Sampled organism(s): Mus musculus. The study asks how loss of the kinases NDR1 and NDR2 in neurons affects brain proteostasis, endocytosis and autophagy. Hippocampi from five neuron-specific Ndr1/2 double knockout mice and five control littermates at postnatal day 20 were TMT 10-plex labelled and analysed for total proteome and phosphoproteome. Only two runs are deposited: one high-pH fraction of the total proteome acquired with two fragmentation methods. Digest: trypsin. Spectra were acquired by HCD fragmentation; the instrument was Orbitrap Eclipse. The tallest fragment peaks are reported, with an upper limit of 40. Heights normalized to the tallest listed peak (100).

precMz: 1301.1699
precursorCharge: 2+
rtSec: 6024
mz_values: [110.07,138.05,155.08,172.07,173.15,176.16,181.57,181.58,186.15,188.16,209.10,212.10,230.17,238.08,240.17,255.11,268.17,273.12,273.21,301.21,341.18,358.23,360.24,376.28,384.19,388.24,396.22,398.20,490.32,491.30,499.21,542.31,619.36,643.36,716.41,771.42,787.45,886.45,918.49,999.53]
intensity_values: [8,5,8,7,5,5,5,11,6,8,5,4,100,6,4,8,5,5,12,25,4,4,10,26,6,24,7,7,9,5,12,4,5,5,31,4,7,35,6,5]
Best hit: [+229.1629]-ASPGTQDLPGIQTGMMAPENK[+229.1629] (firm, 99%)
Mass error: -3.5 ppm; Cleavages seen: 13 of 20; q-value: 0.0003; Protein: Centrosomal protein of 170 kDa (Cep170, Q6A065); Position in protein: 311-331; Taxon: Mus musculus; Measured neutral mass: 2600.325 Da; Order taken from the database: P3-G4, P9-M15
Explained peaks: y1 376.28; y2 490.32; y3 619.36; y4 716.41; y5 787.45; y6 918.49; b1 301.21; b2 388.24; b4 542.31; b5 643.36; b6 771.42; b7 886.45; b8 999.53; a1 273.21; a2 360.24; internal PG 155.08; internal LPG 268.17; internal PGTQ 384.19; internal PGIQ 396.22; internal PGTQD 499.21; tag ion 230.17